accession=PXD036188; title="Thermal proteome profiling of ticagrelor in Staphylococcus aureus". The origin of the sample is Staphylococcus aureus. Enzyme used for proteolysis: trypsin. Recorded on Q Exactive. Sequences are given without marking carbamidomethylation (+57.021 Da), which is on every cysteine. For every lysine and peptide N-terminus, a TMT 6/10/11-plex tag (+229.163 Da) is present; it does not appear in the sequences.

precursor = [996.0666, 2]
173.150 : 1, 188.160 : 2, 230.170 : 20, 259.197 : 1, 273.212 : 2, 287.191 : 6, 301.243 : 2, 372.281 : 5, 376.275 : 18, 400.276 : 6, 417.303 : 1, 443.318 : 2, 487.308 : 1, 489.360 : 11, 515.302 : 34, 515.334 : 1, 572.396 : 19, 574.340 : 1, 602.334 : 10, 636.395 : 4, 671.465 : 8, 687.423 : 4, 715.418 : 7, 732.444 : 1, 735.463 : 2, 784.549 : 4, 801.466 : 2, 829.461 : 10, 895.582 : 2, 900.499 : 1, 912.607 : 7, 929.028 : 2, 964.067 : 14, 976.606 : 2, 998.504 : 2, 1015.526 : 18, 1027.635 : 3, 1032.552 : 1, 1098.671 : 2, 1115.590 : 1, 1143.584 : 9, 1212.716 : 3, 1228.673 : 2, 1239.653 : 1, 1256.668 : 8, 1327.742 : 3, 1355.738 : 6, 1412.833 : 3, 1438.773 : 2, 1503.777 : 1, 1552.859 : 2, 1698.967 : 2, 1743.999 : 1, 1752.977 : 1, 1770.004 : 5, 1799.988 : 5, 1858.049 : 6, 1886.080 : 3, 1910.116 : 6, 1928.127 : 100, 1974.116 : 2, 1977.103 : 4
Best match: GLDSLNADQLVM[Oxidation]LK - 99%
Elemental formula: C81[13C]8H153N19[15N]2O27S
Share of listed intensity explained: 62%
Cleavages seen: 13 of 13
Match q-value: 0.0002
Observed mass: 1990.119 Da
Order not fixed by the main ion series: none
Assigned peaks:
173.150 : 1 ?, 188.160 : 2 ?, 230.170 : 20 intact tag, 259.197 : 1 a1, 273.212 : 2 ?, 287.191 : 6 b1, 301.243 : 2 ?, 372.281 : 5 a2, 376.275 : 18 y1, 400.276 : 6 b2, 417.303 : 1 ?, 443.318 : 2 ?, 487.308 : 1 a3, 489.360 : 11 y2, 515.302 : 34 b3, 515.334 : 1 ?, 572.396 : 19 y3-CH4SO, 574.340 : 1 a4, 602.334 : 10 b4, 636.395 : 4 y3, 671.465 : 8 y4-CH4SO, 687.423 : 4 a5, 715.418 : 7 b5, 732.444 : 1 ?, 735.463 : 2 y4, 784.549 : 4 y5-CH4SO, 801.466 : 2 a6, 829.461 : 10 b6, 895.582 : 2 ?, 900.499 : 1 b7, 912.607 : 7 y6-CH4SO, 929.028 : 2 ?, 964.067 : 14 prec-CH4SO 2+, 976.606 : 2 y6, 998.504 : 2 b8-NH3, 1015.526 : 18 b8, 1027.635 : 3 y7-CH4SO, 1032.552 : 1 ?, 1098.671 : 2 y8-CH4SO, 1115.590 : 1 a9, 1143.584 : 9 b9, 1212.716 : 3 y9-CH4SO, 1228.673 : 2 a10, 1239.653 : 1 ?, 1256.668 : 8 b10, 1327.742 : 3 a11, 1355.738 : 6 b11, 1412.833 : 3 y11-CH4SO, 1438.773 : 2 b12-CH4SO, 1503.777 : 1 ?, 1552.859 : 2 ?, 1698.967 : 2 ?, 1743.999 : 1 ?, 1752.977 : 1 ?, 1770.004 : 5 ?, 1799.988 : 5 ?, 1858.049 : 6 ?, 1886.080 : 3 ?, 1910.116 : 6 ?, 1928.127 : 100 ?, 1974.116 : 2 ?, 1977.103 : 4 ?